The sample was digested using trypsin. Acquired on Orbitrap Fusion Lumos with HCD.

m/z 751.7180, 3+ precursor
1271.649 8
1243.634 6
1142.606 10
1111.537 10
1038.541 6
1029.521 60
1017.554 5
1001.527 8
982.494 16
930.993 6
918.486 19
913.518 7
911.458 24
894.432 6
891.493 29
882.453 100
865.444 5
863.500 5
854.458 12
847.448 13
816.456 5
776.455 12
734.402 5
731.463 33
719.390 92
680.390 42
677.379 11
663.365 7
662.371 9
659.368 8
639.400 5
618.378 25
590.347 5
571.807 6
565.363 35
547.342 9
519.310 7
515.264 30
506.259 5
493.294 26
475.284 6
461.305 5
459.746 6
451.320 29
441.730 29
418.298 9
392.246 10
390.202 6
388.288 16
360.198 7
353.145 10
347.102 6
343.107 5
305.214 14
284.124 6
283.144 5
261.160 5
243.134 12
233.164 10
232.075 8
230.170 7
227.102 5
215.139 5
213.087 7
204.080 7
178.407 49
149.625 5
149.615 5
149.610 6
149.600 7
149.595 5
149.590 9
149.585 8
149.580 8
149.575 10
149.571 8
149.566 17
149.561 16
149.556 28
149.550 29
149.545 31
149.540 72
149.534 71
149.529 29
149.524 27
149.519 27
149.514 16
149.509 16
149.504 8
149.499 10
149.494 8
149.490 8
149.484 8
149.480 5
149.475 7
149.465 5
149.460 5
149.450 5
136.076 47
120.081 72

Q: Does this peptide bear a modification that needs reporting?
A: Affirmative: a TMTpro tag on the N-terminus, carbamidomethylation on C10 and a TMTpro tag on K14.

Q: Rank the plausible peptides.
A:
* (tmtpro)-STPEYFLEAC(cam)ADNK(tmtpro) (99%)

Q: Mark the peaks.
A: 451.320 -> y1 | 565.363 -> y2 | 680.390 -> y3 | 911.458 -> y5 | 982.494 -> y6 | 1111.537 -> y7 | 392.246 -> b1 | 493.294 -> b2 | 590.347 -> b3 | 719.390 -> b4 | 882.453 -> b5 | 1029.521 -> b6 | 1142.606 -> b7 | 1271.649 -> b8 | 663.365 -> y3-NH3 | 734.402 -> y4-NH3 | 894.432 -> y5-NH3 | 475.284 -> b2-H2O | 854.458 -> a5 | 1001.527 -> a6 | 347.102 -> C(cam)AD internal | 390.202 -> FLE internal | 120.081 -> imm. F | 136.076 -> imm. Y | 305.214 -> intact tag

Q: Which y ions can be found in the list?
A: y1, y2, y3, y5, y6 and y7.